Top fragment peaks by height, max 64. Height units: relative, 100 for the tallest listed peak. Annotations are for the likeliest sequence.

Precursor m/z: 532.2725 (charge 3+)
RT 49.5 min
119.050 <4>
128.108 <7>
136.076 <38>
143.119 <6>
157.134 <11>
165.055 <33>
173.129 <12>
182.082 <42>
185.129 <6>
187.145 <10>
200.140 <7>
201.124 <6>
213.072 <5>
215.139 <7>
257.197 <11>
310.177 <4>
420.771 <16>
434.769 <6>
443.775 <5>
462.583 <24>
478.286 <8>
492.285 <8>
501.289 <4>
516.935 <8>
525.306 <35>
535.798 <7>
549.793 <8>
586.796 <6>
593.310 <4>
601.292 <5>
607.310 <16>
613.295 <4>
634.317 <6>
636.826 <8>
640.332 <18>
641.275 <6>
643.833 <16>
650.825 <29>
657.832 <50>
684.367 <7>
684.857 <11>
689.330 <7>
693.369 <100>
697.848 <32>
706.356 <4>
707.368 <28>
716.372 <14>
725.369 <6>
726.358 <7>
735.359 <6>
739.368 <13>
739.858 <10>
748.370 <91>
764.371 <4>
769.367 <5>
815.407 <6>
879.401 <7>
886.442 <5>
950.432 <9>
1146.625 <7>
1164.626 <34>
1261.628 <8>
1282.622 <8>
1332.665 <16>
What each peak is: 182.082 = y1 | 525.306 = y8 2+ | 1164.626 = y9 | 640.332 = y10 2+ | 697.848 = y11 2+ | 748.370 = y12 2+ | 201.124 = b2 | 586.796 = b9 2+ | 650.825 = b11 2+ | 707.368 = b12 2+ | 1146.625 = y9-H2O | 689.330 = y11-NH3 2+ | 739.368 = y12-H2O 2+ | 739.858 = y12-NH3 2+ | 173.129 = a2 | 200.140 = int KA | 136.076 = immonium Y
Best candidate: VTDDDRRWKAGLY 99%
Modifications: none | Chemical formula: C70H107N21O22 | Theoretical neutral mass: 1593.7900 Da | Error: +3.6 ppm | Share of listed intensity explained: 44% | Bonds covered: 8 of 12 | Organism: Homo sapiens

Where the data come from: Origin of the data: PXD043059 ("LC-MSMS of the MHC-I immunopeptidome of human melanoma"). The sample originates from Homo sapiens. Experimental condition: extract: MHC class I immunoprecipitated peptides. The peptides were measured without protease digestion. The peptides were measured on orbitrap.